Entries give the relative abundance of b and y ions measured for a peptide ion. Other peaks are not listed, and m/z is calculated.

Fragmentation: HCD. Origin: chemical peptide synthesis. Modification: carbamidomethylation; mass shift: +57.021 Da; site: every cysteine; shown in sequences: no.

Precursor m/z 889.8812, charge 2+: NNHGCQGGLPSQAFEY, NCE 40
182.081 [0.310] [y1]
229.093 [0.020] [b2]
311.124 [0.040] [y2]
366.152 [0.340] [b3]
413.156 [0.030] [b8^2+]
423.173 [0.290] [b4]
458.192 [0.050] [y3]
469.698 [0.030] [b9^2+]
518.225 [0.040] [b10^2+]
583.204 [0.280] [b5]
661.289 [0.030] [b13^2+]
711.263 [0.280] [b6]
768.284 [0.120] [b7]
825.306 [0.760] [b8]
938.390 [1.000] [b9]
1122.474 [0.040] [b11]
1250.533 [0.040] [b12]
1321.570 [0.030] [b13]

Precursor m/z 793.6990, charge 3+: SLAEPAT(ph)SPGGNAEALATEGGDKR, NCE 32
175.119 [0.110] [y1]
201.123 [0.530] [b2]
272.160 [0.480] [b3]
303.214 [0.530] [y2]
401.203 [0.300] [b4]
417.209 [0.060] [y8^2+]
473.751 [0.050] [y9^2+]
509.270 [0.060] [y10^2+]
532.284 [0.210] [y5]
569.293 [0.040] [b6]
661.326 [0.180] [y6]
762.374 [0.480] [y7]
771.879 [1.000] [y16^2+]
815.395 [0.260] [y17^2+]
833.411 [0.510] [y8]
946.495 [0.210] [y9]
989.947 [0.330] [y20^2+]
1017.532 [0.230] [y10]
1146.575 [0.090] [y11]
1217.612 [0.070] [y12]
1542.751 [0.110] [y16]

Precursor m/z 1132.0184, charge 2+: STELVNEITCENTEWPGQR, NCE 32
175.119 [0.070] [y1]
318.130 [0.240] [b3]
360.199 [0.040] [y3]
431.214 [0.230] [b4]
457.252 [1.000] [y4]
643.331 [0.370] [y5]
772.374 [0.070] [y6]
773.368 [0.050] [b7]
873.421 [0.060] [y7]
987.464 [0.200] [y8]
1116.507 [0.130] [y9]
1276.537 [0.260] [y10]
1377.585 [0.640] [y11]
1490.669 [0.260] [y12]
1733.755 [0.260] [y14]
1832.823 [0.050] [y15]

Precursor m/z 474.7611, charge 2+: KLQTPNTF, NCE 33
166.086 [1.000] [y1]
242.186 [0.303] [b2]
267.134 [0.485] [y2]
370.245 [0.545] [b3]
471.293 [0.666] [b4]
478.230 [0.151] [y4]
568.345 [0.091] [b5]
579.277 [0.121] [y5]
682.388 [0.697] [b6]
783.436 [0.151] [b7]

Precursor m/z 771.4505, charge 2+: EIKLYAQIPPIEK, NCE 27
147.113 [0.080] [y1]
243.134 [0.040] [b2]
276.155 [0.130] [y2]
371.229 [0.070] [b3]
389.239 [0.020] [y3]
484.313 [0.210] [b4]
486.292 [0.060] [y4]
583.345 [1.000] [y5]
647.376 [0.090] [b5]
650.387 [0.340] [y11^2+]
696.429 [0.140] [y6]
706.929 [0.110] [y12^2+]
718.413 [0.060] [b6]
824.488 [0.100] [y7]
846.472 [0.040] [b7]
895.525 [0.280] [y8]
959.556 [0.210] [b8]
1056.609 [0.010] [b9]
1058.588 [0.410] [y9]
1171.672 [0.270] [y10]
1266.746 [0.050] [b11]
1299.767 [0.050] [y11]
1395.788 [0.020] [b12]

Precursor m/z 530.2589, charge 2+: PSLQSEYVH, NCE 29
156.077 [1.000] [y1]
185.092 [0.500] [b2]
255.145 [0.200] [y2]
298.176 [0.160] [b3]
381.674 [0.010] [y6^2+]
418.208 [0.150] [y3]
426.235 [0.250] [b4]
438.217 [0.040] [y7^2+]
513.267 [0.040] [b5]
547.251 [0.090] [y4]
634.283 [0.590] [y5]
642.309 [0.120] [b6]
762.342 [0.360] [y6]
805.373 [0.140] [b7]
875.426 [0.650] [y7]
904.441 [0.150] [b8]
962.458 [0.810] [y8]

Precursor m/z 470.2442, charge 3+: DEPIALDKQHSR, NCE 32
175.119 [0.100] [y1]
200.109 [0.020] [y3^2+]
245.077 [0.210] [b2]
262.151 [0.080] [y2]
328.185 [0.100] [y5^2+]
342.130 [0.020] [b3]
385.699 [0.110] [y6^2+]
399.210 [0.160] [y3]
442.241 [0.180] [y7^2+]
477.759 [1.000] [y8^2+]
527.268 [0.150] [y4]
534.301 [0.410] [y9^2+]
582.828 [0.630] [y10^2+]
655.363 [0.140] [y5]
770.390 [0.180] [y6]
883.474 [0.110] [y7]
954.512 [0.200] [y8]
1067.596 [0.030] [y9]

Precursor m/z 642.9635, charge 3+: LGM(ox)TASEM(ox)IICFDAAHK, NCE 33
147.113 [0.380] [y1]
171.113 [0.180] [b2]
284.172 [0.370] [y2]
318.148 [0.050] [b3]
355.209 [0.170] [y3]
424.690 [0.060] [y7^2+]
426.246 [0.200] [y4]
481.232 [0.070] [y8^2+]
490.233 [0.050] [b5]
541.273 [0.240] [y5]
611.291 [0.060] [y10^2+]
688.341 [0.330] [y6]
706.308 [0.090] [b7]
848.372 [1.000] [y7]
853.343 [0.260] [b8]
961.456 [0.470] [y8]
1074.540 [0.160] [y9]

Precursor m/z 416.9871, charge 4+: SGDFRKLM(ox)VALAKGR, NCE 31
145.061 [0.270] [b2]
175.119 [0.210] [y1]
180.621 [0.080] [y3^2+]
216.140 [0.150] [y4^2+]
232.140 [0.730] [y2]
260.088 [0.140] [b3]
272.682 [0.100] [y5^2+]
308.200 [0.130] [y6^2+]
325.532 [0.020] [y9^3+]
346.180 [0.010] [b6^2+]
350.852 [0.030] [b9^3+]
357.735 [0.090] [y7^2+]
360.235 [0.720] [y3]
402.722 [0.070] [b7^2+]
420.264 [0.040] [y11^3+]
431.272 [1.000] [y4]
469.287 [0.520] [y12^3+]
476.239 [0.080] [b8^2+]
507.629 [0.350] [y13^3+]
525.774 [0.100] [b9^2+]
526.636 [0.660] [y14^3+]
544.357 [0.680] [y5]
551.842 [0.020] [y10^2+]
561.292 [0.190] [b10^2+]
563.257 [0.030] [b5]
615.394 [0.360] [y6]
617.834 [0.080] [b11^2+]
691.352 [0.050] [b6]
714.462 [0.120] [y7]
717.400 [0.020] [b13^2+]
804.436 [0.010] [b7]